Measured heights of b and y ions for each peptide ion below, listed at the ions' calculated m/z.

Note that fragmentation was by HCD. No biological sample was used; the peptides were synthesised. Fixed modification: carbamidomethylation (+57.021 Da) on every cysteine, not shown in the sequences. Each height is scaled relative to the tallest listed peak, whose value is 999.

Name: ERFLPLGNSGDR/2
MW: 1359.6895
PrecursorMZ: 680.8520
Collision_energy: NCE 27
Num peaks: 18
175.119 462 y1
286.151 149 b2
408.204 45 y8 2+
433.219 45 b3
434.199 30 y4
546.303 149 b4
548.242 15 y5
605.264 45 y6
616.331 999 y11 2+
718.348 30 y7
756.440 60 b6
813.462 15 b7
815.401 388 y8
927.505 45 b8
928.485 89 y9
1014.537 15 b9
1075.553 194 y10
1186.585 343 b11

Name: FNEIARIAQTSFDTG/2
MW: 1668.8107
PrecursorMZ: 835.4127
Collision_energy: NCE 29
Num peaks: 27
177.087 539 y2
262.119 549 b2
292.114 190 y3
391.161 599 b3
439.182 80 y4
504.245 110 b4
522.285 180 b9 2+
526.214 80 y5
572.809 90 b10 2+
575.282 40 b5
616.325 70 b11 2+
627.262 140 y6
731.383 390 b6
747.373 120 b13 2+
755.321 110 y7
797.897 150 b14 2+
844.468 370 b7
915.505 809 b8
1043.563 999 b9
1095.543 130 y10
1144.611 470 b10
1166.580 200 y11
1231.643 539 b11
1279.664 110 y12
1378.711 360 b12
1408.707 100 y13
1493.738 260 b13

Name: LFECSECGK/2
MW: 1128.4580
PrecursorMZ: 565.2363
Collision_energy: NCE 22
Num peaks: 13
204.134 40 y2
261.160 450 b2
364.165 50 y3
390.202 100 b3
435.160 130 y7 2+
493.208 30 y4
508.694 250 y8 2+
550.233 30 b4
580.240 130 y5
740.270 320 y6
766.308 10 b6
869.313 999 y7
1016.381 180 y8

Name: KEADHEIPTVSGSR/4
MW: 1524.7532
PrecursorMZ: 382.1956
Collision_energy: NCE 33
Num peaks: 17
175.119 190 y1
203.606 60 y4 2+
262.151 90 y2
291.138 70 b5 2+
319.172 360 y3
355.659 350 b6 2+
403.203 20 b11 3+
406.204 999 y4
412.201 180 b7 2+
444.209 30 b4
460.727 40 b8 2+
505.273 90 y5
511.251 20 b9 2+
581.268 90 b5
606.321 10 y6
710.310 200 b6
823.394 190 b7

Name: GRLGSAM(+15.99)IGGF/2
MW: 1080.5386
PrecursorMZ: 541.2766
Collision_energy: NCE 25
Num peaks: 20
166.086 989 y1
214.130 60 b2
223.108 779 y2
280.129 519 y3
327.214 20 b3
345.174 380 b7 2+
384.235 50 b4
393.213 340 y4
401.716 150 b8 2+
430.226 390 b9 2+
458.737 310 b10 2+
471.267 60 b5
540.249 60 y5
542.305 200 b6
611.286 20 y6
689.340 999 b7
802.424 949 b8
859.445 769 b9
868.423 40 y9
916.467 539 b10

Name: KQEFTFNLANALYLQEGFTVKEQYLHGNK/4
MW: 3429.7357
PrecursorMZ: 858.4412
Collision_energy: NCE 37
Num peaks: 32
147.113 333 y1
261.156 213 y2
318.177 519 y3
330.166 173 y8 3+
386.203 147 b3
455.236 626 y4
504.761 213 b8 2+
533.272 386 b4
568.320 360 y5
597.301 133 b10 2+
632.820 480 b11 2+
634.320 506 b5
731.383 213 y6
732.386 293 y12 2+
760.896 186 y13 2+
781.388 466 b6
825.418 200 y14 2+
859.442 440 y7
891.465 107 b15 2+
895.431 999 b7
945.989 226 y16 2+
988.485 360 y8
1008.515 240 b8
1027.521 360 y17 2+
1079.552 253 b9
1116.580 426 y9
1176.603 160 y20 2+
1215.648 160 y10
1264.632 173 b11
1316.696 226 y11
1463.764 173 y12
1520.786 133 y13

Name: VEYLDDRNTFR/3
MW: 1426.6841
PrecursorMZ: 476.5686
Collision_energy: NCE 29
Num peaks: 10
175.119 40 y1
229.118 120 b2
347.193 100 y5 2+
392.182 10 b3
404.707 240 y6 2+
462.220 70 y7 2+
518.762 120 y8 2+
537.278 10 y4
600.294 999 y9 2+
664.815 509 y10 2+

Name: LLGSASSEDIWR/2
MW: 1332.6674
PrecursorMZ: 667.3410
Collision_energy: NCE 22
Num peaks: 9
175.119 111 y1
227.175 555 b2
442.266 111 b5
554.257 222 y10 2+
610.799 333 y11 2+
805.384 222 y6
892.416 555 y7
963.453 222 y8
1107.506 999 y10

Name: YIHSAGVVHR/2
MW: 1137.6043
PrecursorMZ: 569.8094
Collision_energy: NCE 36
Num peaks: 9
175.119 270 y1
411.246 80 y3
414.214 210 b3
431.736 440 y8 2+
510.315 40 y4
567.336 260 y5
638.373 390 y6
725.405 999 y7
862.464 360 y8